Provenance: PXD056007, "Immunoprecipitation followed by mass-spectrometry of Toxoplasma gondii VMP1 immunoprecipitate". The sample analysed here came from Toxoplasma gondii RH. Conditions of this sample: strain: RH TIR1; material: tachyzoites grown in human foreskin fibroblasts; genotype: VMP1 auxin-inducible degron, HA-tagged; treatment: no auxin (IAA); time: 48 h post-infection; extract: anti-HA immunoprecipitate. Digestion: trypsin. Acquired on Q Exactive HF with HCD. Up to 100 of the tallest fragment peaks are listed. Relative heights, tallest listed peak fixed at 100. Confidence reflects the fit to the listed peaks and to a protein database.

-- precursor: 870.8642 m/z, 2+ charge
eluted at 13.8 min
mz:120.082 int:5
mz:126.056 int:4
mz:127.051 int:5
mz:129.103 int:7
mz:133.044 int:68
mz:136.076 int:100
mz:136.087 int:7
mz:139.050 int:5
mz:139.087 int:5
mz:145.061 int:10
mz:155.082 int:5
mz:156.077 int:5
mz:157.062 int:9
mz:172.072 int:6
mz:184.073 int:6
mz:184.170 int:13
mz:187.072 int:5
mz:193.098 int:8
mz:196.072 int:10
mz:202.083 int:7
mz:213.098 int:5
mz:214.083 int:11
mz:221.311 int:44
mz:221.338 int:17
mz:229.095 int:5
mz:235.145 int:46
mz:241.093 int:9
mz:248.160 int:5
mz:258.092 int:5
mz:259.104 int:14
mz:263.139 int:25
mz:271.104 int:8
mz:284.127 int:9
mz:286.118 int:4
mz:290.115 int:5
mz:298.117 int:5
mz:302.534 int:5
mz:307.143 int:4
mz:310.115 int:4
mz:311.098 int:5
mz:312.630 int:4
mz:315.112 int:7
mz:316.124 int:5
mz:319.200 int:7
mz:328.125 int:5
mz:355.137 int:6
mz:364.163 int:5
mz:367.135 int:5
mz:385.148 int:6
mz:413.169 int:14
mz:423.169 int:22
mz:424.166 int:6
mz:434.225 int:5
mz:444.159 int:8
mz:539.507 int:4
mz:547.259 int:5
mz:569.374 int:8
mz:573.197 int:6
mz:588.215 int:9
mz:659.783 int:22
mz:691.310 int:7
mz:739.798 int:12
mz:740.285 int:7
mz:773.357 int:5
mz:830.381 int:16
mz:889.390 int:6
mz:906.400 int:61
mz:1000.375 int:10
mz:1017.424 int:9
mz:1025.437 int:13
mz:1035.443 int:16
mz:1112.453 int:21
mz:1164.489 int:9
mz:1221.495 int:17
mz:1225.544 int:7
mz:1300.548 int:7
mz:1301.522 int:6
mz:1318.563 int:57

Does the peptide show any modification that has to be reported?
Yes. To be listed: carbamidomethylation on C3 and carbamidomethylation on C10.

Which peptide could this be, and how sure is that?
#1 YVC(+57.02)PGEEPNC(+57.02)TDATK - 0.99

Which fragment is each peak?
immonium Y (136.076), immonium C(cam) (133.044), y8 (906.400), y12 (1318.563), a2 (235.145), b2 (263.139), y12++ (659.783), b3 (423.169), y11 (1221.495), y9 (1035.443), internal PGEE (413.169), y13++ (739.798), y9-H2O (1017.424), internal PGE (284.127), y10 (1164.489), y1-H2O (129.103), internal C(+57.02)PG (315.112), y12-H2O (1300.548), y3 (319.200), y12-NH3 (1301.522), y2 (248.160), internal GE (187.072), internal PG (155.082), internal C(+57.02)P (258.092), y4 (434.225)

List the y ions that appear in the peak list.
y2, y3, y4, y8, y9, y10, y11, y12 and y13.

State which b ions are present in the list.
b2 and b3.